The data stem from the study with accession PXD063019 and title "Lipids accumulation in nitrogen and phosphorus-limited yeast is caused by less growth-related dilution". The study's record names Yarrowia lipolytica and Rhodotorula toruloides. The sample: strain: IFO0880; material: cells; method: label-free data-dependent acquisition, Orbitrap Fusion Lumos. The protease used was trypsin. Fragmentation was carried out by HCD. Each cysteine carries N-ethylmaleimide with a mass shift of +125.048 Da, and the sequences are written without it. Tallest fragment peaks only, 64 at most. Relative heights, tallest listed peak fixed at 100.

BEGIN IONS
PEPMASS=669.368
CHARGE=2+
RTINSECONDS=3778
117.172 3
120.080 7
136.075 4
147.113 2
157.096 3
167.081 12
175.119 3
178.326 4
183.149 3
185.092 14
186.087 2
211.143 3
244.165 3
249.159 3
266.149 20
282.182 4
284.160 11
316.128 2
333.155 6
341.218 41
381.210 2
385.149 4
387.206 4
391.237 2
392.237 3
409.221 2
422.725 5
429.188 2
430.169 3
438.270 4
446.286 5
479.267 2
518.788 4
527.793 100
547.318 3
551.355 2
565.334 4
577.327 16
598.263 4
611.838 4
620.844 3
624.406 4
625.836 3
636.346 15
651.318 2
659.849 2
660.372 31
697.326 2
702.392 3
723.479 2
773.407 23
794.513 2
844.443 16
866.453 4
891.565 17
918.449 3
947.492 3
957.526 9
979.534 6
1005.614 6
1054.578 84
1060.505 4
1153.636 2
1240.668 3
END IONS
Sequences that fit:
* PSVPLAHGAVFSR [firm, 99%]
Theoretical neutral mass: 1336.7252 Da; Share of listed intensity explained: 67%; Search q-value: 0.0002; Measured neutral mass: 1336.721 Da
Peaks accounted for:
175.119	y1
409.221	y3
636.346	y6
773.407	y7
387.206	y7++
844.443	y8
422.725	y8++
957.526	y9
479.267	y9++
1054.578	y10
527.793	y10++
1153.636	y11
577.327	y11++
1240.668	y12
620.844	y12++
185.092	b2
284.160	b3
381.210	b4
565.334	b6
702.392	b7
518.788	y10-H2O++
611.838	y12-H2O++
167.081	b2-H2O
266.149	b3-H2O
547.318	b6-H2O
157.096	a2
183.149	int. PL-CO
211.143	int. PL
282.182	int. PLA
120.080	imm. F